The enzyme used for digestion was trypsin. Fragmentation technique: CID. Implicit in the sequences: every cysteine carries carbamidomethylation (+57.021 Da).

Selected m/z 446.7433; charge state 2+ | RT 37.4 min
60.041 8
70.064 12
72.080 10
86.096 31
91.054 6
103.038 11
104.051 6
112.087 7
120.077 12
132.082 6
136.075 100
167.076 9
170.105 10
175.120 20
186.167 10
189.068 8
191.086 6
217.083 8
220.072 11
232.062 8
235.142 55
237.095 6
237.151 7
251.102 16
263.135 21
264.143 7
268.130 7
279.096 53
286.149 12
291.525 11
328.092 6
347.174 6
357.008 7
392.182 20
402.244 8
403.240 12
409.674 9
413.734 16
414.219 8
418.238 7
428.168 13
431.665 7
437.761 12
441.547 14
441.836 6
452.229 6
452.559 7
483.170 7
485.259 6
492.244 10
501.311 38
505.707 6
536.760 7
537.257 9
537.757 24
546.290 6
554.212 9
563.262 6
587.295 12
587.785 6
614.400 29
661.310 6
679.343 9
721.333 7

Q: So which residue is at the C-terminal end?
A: Arginine, i.e. R.

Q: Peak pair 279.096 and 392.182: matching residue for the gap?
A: Peak-to-peak difference 113.086; matches leucine or isoleucine (L/I), residue mass 113.084.

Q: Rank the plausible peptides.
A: DYIVVQR [0.90]

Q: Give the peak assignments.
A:
mz,ion
175.12,y1
402.24,y3
501.31,y4
614.40,y5
279.10,b2
392.18,b3
286.15,y2-NH3
251.10,a2
72.08,imm(V)
86.10,imm(L/I)
112.09,imm(R-NH3)
136.08,imm(Y)

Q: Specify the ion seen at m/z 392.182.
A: m/z 392.182 represents b3, namely the first 3 residues (DYI), charge 1+.

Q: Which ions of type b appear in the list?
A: b2 and b3.